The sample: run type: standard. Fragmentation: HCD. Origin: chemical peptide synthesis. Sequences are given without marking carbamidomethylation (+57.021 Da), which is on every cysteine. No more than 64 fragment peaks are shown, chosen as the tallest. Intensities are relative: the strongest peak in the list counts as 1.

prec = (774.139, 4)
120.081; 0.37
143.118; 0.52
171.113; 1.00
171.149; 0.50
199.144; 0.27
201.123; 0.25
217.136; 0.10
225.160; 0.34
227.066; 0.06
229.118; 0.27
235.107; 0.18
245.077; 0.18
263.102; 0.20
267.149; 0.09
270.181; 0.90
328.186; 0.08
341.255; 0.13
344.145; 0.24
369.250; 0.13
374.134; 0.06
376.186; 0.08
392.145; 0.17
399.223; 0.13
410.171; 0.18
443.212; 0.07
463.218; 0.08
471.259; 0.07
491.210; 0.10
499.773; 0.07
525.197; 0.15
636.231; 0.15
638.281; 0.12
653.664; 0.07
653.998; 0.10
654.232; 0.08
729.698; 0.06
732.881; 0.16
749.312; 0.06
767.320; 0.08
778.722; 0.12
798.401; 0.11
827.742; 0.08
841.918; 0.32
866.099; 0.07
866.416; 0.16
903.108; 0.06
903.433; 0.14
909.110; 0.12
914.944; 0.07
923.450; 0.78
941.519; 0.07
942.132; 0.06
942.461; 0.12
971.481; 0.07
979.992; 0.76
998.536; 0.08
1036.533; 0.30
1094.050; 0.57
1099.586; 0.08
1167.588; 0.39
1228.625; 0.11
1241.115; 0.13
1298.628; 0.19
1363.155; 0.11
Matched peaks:
- 120.081: imm F
- 143.118: a(2)
- 171.113: b(2)
- 171.149: internal VV-28
- 199.144: internal VV
- 201.123: internal VE-28
- 227.066: internal ED-18
- 229.118: internal VE
- 235.107: internal DF-28
- 245.077: internal ED
- 263.102: internal DF
- 270.181: b(3)
- 328.186: internal VVE
- 341.255: a(4)
- 344.145: internal VED
- 369.250: b(4)
- 374.134: internal EDF-18
- 376.186: internal FDI
- 392.145: internal EDF
- 399.223: internal AVVE
- 410.171: internal DFF
- 443.212: internal VVED
- 471.259: y(8)^2
- 491.210: internal VEDF
- 499.773: y(9)^2
- 525.197: internal DFFD
- 653.664: y(17)^3
- 653.998: y(17)^3 13C
- 729.698: y(19)^3
- 732.881: y(13)^2
- 778.722: y(20)^3
- 798.401: y(14)^2
- 827.742: y(21)^3
- 841.918: y(15)^2
- 909.110: y(23)^3
- 914.944: y(16)-17^2
- 923.450: y(16)^2
- 941.519: y(8)
- 942.132: y(24)^3
- 942.461: y(24)^3 13C
- 971.481: y(17)-17^2
- 979.992: y(17)^2
- 998.536: y(9)
- 1036.533: y(18)^2
- 1094.050: y(19)^2
- 1099.586: y(10)
- 1167.588: y(20)^2
- 1228.625: y(11)
- 1241.115: y(21)^2
- 1298.628: y(22)^2
- 1363.155: y(23)^2
Peptide: VAVVEDFFDIIYSMHVETGPNGEQIRK - confident
Modifications: none
Formula: C139H213N35O43S
Calculated mass: 3092.5277 Da
Backbone bonds with an ion: 17 of 26
Precursor neutral mass: 3092.527 Da
Order not shown by the fragments: V1-A2, H15-V16, P20-K27